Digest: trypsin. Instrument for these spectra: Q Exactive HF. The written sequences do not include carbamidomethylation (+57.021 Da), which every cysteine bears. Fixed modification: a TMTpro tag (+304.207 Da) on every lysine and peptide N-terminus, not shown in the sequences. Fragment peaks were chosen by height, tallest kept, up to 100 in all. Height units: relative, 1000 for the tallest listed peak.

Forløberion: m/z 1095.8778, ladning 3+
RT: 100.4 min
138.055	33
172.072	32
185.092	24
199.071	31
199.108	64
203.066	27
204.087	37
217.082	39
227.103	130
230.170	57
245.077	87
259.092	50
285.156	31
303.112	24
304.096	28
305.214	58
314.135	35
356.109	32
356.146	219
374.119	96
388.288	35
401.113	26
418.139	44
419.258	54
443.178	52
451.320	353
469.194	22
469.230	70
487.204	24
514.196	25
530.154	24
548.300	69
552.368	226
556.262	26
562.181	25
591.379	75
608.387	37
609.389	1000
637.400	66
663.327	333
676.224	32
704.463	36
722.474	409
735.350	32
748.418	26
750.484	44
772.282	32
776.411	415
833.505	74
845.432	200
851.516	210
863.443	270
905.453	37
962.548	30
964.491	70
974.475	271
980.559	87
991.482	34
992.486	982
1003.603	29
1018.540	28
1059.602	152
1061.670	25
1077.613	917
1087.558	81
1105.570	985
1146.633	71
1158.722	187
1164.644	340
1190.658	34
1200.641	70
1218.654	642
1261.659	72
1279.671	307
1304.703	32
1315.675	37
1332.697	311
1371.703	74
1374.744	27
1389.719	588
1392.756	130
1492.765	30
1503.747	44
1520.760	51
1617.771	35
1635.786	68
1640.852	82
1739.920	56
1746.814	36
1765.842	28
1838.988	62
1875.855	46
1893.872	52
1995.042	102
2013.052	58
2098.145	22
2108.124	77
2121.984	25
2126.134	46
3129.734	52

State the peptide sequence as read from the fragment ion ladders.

With m/z 1095.8778 and charge 3+, the precursor has a neutral mass of 3284.612 Da.

From a start of water plus a proton (19.018), the y ions read from the C-terminal end:
y1 451.320: +432.302 = K(+304.21)
y2 552.368: +101.048 = T
y3 609.389: +57.021 = G
y4 722.474: +113.085 = L/I
y5 851.516: +129.042 = E
y6 980.559: +129.043 = E
y7 1077.613: +97.054 = P
y8 1164.644: +87.031 = S
y9 1279.671: +115.027 = D
y10 1392.756: +113.085 = L/I
Delta mass, final y ion to intact peptide (MH+): 1892.86 = a stretch that the mass alone does not identify

The b ladder begins at 1.007 (a proton) and is read from the N-terminus:
b1 419.258: +418.251 = N with the terminal +304.21
b2 548.300: +129.042 = E
b3 663.327: +115.027 = D
b4 776.411: +113.084 = L/I
b5 863.443: +87.032 = S
b6 992.486: +129.043 = E
b7 1105.570: +113.084 = L/I
b8 1218.654: +113.084 = L/I
b9 1332.697: +114.043 = N
b10 1389.719: +57.022 = G
b11 1520.760: +131.041 = M
b12 1635.786: +115.026 = D
b14 1893.872: +258.086 = tentatively E + E
b16 2121.984: +228.112 = possibly D + L/I, or E + V, or M + P

Together the steps give NEDLSELLNGMD[258.086]LDSPEELGTK, with each open stretch written as its mass. Any L could be I.

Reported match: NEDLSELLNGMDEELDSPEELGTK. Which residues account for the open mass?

- EE: calculated 258.085, observed 258.086
Its calculated mass is 3284.610 Da, and the precursor gives 3284.612.

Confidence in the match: 0.99
Fragment ions: 609.389 -> y_3, 1105.570 -> b_7, 992.486 -> b_6, 1077.613 -> y_7, 1218.654 -> b_8, 1389.719 -> b_10, 776.411 -> b_4, 722.474 -> y_4, 451.320 -> y_1, 1164.644 -> y_8, 663.327 -> b_3, 1332.697 -> b_9, 1279.671 -> y_9, 974.475 -> b_6-H2O, 863.443 -> b_5, 552.368 -> y_2, 356.146 -> int(PEE), 851.516 -> y_5, 845.432 -> b_5-H2O, 1059.602 -> y_7-H2O, 227.103 -> int(PE), 1392.756 -> y_10, 374.119 -> int(DEE), 245.077 -> int(ED), 980.559 -> y_6, 1087.558 -> b_7-H2O, 591.379 -> y_3-H2O, 1371.703 -> b_10-H2O, 833.505 -> y_5-H2O, 1261.659 -> y_9-H2O, 1146.633 -> y_8-H2O, 964.491 -> a_6, 469.230 -> int(PEEL), 1200.641 -> b_8-H2O, 548.300 -> b_2, 1635.786 -> b_12, 199.108 -> int(PE-CO), 305.214 -> intact tag, 419.258 -> b_1, 443.178 -> int(SPEE), 1893.872 -> b_14, 1520.760 -> b_11, 259.092 -> int(EE), 1875.855 -> b_14-H2O, 418.139 -> int(NGMD), 217.082 -> int(SE), 1315.675 -> b_9-NH3, 1746.814 -> b_13-H2O, 704.463 -> y_4-H2O, 314.135 -> int(SPE), 1617.771 -> b_12-H2O, 1190.658 -> a_8, 356.109 -> int(DEE-H2O), 1304.703 -> a_9, 172.072 -> int(NG), 199.071 -> int(SE-H2O), 285.156 -> int(LNG), 1492.765 -> a_11, 962.548 -> y_6-H2O, 304.096 -> int(GMD), 203.066 -> int(DS), 1374.744 -> y_10-H2O, 748.418 -> a_4, 2121.984 -> b_16, 303.112 -> int(NGM), 185.092 -> int(SP), 487.204 -> int(DEEL)